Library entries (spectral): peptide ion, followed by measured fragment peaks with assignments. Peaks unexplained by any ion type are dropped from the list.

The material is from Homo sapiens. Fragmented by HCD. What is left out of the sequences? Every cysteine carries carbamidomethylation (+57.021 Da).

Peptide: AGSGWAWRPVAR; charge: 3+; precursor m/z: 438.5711
112.09,3 imm(R-NH3)
117.07,2 int. GS-CO
129.07,17 b2
145.06,5 int. GS
158.09,3 y1-NH3
159.09,26 imm(W)
175.12,23 y1
198.09,3 b3-H2O
216.10,2 b3
216.12,4 int. GW-CO
229.13,3 y2-NH3
230.13,2 int. WA-CO
244.11,5 int. GW
255.11,3 b4-H2O
258.13,2 int. WA
299.69,5 y5++
313.13,2 int. SGW-H2O
331.14,5 int. SGW
392.74,24 y6++
402.18,2 int. SGWA
414.23,3 int. AWR
425.25,2 y4-NH3
428.25,62 y7++
432.57,3 parent-H2O+++
441.19,2 b5-H2O
442.28,29 y4
512.78,3 y8-NH3++
521.29,40 y8++
549.81,57 y9++
581.36,7 y5-NH3
584.32,3 y10-H2O++
584.82,4 y10-H2O++ isotope
593.32,80 y10++
612.83,19 y11-H2O++
613.33,20 y11-H2O++ isotope
621.83,100 y11++
767.44,16 y6-NH3
838.47,17 y7-NH3
1068.55,2 b10
Match confidence: 99%